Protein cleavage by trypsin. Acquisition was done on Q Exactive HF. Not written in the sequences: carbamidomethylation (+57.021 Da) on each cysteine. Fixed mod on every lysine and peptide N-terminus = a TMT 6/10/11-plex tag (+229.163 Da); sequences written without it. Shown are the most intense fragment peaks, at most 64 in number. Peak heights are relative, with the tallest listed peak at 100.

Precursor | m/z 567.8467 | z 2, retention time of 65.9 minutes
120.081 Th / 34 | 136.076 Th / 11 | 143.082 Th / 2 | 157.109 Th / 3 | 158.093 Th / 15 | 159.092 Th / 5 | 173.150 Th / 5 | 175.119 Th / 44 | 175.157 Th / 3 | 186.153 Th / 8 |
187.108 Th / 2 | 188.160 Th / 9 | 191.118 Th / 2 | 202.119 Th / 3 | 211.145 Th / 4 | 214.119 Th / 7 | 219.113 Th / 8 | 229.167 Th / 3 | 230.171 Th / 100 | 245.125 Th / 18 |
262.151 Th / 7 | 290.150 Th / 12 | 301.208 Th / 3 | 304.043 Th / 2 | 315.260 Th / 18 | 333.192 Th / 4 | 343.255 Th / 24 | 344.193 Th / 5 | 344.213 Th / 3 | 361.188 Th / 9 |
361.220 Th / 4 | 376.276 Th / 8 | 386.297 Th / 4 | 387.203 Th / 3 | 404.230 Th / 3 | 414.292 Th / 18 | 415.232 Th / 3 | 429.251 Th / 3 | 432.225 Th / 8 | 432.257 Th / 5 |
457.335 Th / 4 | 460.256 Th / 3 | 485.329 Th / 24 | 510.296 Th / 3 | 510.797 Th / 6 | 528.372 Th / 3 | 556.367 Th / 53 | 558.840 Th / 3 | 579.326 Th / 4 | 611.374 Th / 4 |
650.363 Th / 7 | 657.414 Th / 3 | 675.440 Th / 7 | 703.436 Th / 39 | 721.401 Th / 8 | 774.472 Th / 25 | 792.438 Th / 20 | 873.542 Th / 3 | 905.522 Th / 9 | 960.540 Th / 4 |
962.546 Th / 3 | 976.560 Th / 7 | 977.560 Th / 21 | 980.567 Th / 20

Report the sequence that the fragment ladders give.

Precursor record: m/z 567.8467 | charge 2+ | neutral mass 1133.679 Da.

With water plus a proton (19.018) as the starting point, the y ladder from the C-terminus reads:
y1 175.119: +156.101 = R
y2 262.151: +87.032 = S
y3 361.220: +99.069 = V
y4 432.257: +71.037 = A
y5 579.326: +147.069 = F
y6 650.363: +71.037 = A
y7 721.401: +71.038 = A
y8 792.438: +71.037 = A
Going from the last y ion to the whole peptide (MH+): 342.25 = L/I with the terminal +229.16

Start at 1.007 (a proton) and follow the b series from the N-terminus:
b1 343.255: +342.248 = L/I with the terminal +229.16
b2 414.292: +71.037 = A
b3 485.329: +71.037 = A
b4 556.367: +71.038 = A
b5 703.436: +147.069 = F
b6 774.472: +71.036 = A
b7 873.542: +99.070 = V
From the end of the b ladder to the whole peptide (MH+, less water): 243.13 = a gap consistent with R + S

matched_peptide = LAAAFAVSR; calculated_mass = 1133.676 Da. The steps do not tell L from I, so the letters chosen there are not shown by the ladders.

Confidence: 0.99
Annotated peaks: 175.119 -> y_1; 262.151 -> y_2; 361.220 -> y_3; 432.257 -> y_4; 579.326 -> y_5; 650.363 -> y_6; 721.401 -> y_7; 792.438 -> y_8; 343.255 -> b_1; 414.292 -> b_2; 485.329 -> b_3; 556.367 -> b_4; 703.436 -> b_5; 774.472 -> b_6; 873.542 -> b_7; 157.109 -> y_1-18; 158.093 -> y_1-17; 245.125 -> y_2-17; 344.193 -> y_3-17; 415.232 -> y_4-17; 315.260 -> a_1; 386.297 -> a_2; 457.335 -> a_3; 528.372 -> a_4; 675.440 -> a_5; 558.840 -> parent-18^2; 143.082 -> internal AA; 187.108 -> internal VS; 191.118 -> internal AF-28; 214.119 -> internal AAA; 219.113 -> internal AF; 290.150 -> internal AAF; 361.188 -> internal AAAF; 120.081 -> F immonium; 230.171 -> tag ion